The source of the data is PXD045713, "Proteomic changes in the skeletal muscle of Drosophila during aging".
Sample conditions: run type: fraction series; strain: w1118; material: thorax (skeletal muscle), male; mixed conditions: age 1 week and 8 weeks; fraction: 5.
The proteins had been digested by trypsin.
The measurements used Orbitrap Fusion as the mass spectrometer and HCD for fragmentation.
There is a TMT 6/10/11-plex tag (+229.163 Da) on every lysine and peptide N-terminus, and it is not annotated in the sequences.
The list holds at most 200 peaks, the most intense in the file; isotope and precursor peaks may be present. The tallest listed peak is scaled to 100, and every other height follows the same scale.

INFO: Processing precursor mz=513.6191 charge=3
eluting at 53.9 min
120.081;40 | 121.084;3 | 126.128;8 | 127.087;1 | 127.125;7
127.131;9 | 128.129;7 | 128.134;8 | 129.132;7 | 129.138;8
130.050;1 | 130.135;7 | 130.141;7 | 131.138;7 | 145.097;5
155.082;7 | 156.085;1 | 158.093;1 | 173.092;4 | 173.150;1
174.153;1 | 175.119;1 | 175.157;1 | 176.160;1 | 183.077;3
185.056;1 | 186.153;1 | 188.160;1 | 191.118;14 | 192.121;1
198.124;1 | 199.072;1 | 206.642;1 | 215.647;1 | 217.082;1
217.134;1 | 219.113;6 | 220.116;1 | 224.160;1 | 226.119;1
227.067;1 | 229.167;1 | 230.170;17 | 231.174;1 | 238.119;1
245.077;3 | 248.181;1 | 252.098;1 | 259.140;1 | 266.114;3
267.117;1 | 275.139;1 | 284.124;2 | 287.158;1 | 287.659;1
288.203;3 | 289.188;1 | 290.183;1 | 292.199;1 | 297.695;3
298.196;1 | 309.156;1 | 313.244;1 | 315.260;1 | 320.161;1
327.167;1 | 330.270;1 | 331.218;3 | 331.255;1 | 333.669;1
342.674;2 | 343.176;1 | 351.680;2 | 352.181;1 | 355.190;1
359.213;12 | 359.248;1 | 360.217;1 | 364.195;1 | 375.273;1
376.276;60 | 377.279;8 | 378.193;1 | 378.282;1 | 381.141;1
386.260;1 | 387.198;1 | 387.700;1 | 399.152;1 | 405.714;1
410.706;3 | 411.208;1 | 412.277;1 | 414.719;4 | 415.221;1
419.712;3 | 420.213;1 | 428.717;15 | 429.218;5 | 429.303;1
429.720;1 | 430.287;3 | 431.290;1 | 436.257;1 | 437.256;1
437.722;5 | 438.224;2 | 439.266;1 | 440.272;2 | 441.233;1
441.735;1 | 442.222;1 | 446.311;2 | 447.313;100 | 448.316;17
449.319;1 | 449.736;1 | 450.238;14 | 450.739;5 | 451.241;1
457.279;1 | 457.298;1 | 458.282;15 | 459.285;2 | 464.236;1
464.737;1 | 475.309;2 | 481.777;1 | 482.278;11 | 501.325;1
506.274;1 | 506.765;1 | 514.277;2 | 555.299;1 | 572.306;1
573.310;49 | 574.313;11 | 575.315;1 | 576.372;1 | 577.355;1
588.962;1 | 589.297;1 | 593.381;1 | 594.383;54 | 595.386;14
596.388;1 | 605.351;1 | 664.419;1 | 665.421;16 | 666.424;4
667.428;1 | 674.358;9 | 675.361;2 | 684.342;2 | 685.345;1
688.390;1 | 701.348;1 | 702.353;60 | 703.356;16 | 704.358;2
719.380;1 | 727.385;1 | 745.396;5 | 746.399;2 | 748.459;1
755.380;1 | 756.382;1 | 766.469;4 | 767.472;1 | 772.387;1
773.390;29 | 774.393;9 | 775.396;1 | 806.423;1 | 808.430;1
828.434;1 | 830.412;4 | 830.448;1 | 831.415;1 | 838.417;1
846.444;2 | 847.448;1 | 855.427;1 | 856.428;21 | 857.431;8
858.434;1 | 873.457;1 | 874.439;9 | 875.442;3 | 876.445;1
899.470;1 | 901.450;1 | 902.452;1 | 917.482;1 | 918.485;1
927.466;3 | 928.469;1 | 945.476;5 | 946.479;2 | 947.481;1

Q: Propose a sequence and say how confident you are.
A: EVDEATAFAK
Posterior probability: 99%
Lower-ranked matches: -

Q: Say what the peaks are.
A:
y1: 376.276
y2: 447.313
y2^2: 224.160
y3: 594.383
y3^2: 297.695
y4: 665.421
y5: 766.469
b1: 359.213
b2: 458.282
b3: 573.310
b4: 702.353
b5: 773.390
b6: 874.439
b7: 945.476
y1-NH3: 359.248
y2-H2O: 429.303
y2-NH3^2: 215.647
y3-H2O: 576.372
y3-NH3: 577.355
y5-H2O: 748.459
b2-H2O: 440.272
b3-H2O: 555.299
b4-H2O: 684.342
b5-H2O: 755.380
b6-H2O: 856.428
b7-H2O: 927.466
a1: 331.218
a2: 430.287
a4: 674.358
a5: 745.396
a6: 846.444
a7: 917.482
int(AT-CO): 145.097
int(AT-H2O): 155.082
int(AT): 173.092
int(AF-CO): 191.118
int(DE-CO): 217.082
int(AF): 219.113
int(DE-H2O): 227.067
int(DE): 245.077
int(TAF): 320.161
Imm-F: 120.081
whole tag: 230.170
reporter: 126.128
reporter: 127.125
reporter: 127.131
reporter: 128.129
reporter: 128.134
reporter: 129.132
reporter: 129.138
reporter: 130.135
reporter: 130.141
reporter: 131.138
Imm-F iso1: 121.084
int(AT-H2O) iso1: 156.085
int(AF-CO) iso1: 192.121
int(AF) iso1: 220.116
whole tag iso1: 231.174
y3^2 iso1: 298.196
b1 iso1: 360.217
y1 iso1: 377.279
y1 iso2: 378.282
a2 iso1: 431.290
y2 iso1: 448.316
y2 iso2: 449.319
b2 iso1: 459.285
b3 iso1: 574.313
b3 iso2: 575.315
y3 iso1: 595.386
y3 iso2: 596.388
y4 iso1: 666.424
y4 iso2: 667.428
a4 iso1: 675.361
b4-H2O iso1: 685.345
b4 iso1: 703.356
b4 iso2: 704.358
a5 iso1: 746.399
b5-H2O iso1: 756.382
y5 iso1: 767.472
b5 iso1: 774.393
b5 iso2: 775.396
a6 iso1: 847.448
b6-H2O iso1: 857.431
b6-H2O iso2: 858.434
b6 iso1: 875.442
b6 iso2: 876.445
a7 iso1: 918.485
b7-H2O iso1: 928.469
b7 iso1: 946.479
b7 iso2: 947.481

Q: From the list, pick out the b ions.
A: b1, b2, b3, b4, b5, b6 and b7.

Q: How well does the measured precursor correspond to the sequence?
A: Expected m/z 513.6204; deviation -2.5 ppm.